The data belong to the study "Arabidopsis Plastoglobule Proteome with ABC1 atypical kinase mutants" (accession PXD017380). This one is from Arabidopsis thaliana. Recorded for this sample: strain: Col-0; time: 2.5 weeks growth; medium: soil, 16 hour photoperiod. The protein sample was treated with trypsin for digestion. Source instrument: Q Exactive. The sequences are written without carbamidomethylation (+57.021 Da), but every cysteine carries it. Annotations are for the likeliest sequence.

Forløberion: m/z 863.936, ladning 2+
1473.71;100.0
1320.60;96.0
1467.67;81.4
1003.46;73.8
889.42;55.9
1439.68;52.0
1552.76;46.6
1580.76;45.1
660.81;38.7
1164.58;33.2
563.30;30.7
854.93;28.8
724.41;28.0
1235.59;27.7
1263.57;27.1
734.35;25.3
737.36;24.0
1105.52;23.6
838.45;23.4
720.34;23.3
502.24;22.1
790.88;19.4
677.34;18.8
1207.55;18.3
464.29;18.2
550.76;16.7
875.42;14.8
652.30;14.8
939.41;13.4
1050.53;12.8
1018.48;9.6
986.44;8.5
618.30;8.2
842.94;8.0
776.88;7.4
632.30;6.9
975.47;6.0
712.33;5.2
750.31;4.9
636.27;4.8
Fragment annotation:
464.29: y4
502.24: b9++
550.76: b10++
563.30: b5
632.30: b11++
636.27: int. PPDNPD
652.30: b12-NH3++
660.81: b12++
677.34: b6
724.41: y6
734.35: b13++
737.36: y13++
790.88: b14++
838.45: y7
854.93: parent-H2O++
889.42: b8
975.47: a9
986.44: b9-NH3
1003.46: b9
1050.53: y9
1164.58: y10
1235.59: a11
1263.57: b11
1320.60: b12
1439.68: a13
1467.67: b13
1473.71: y13
1552.76: a14
1580.76: b14
Top hit: PRPPDNPDNPYGFLK
Confidence: 0.99
Backbone bonds with an ion: 10 of 14 | Observed mass: 1725.857 Da | Residues the ladder does not order: P1-R2, P3-D5, P7-D8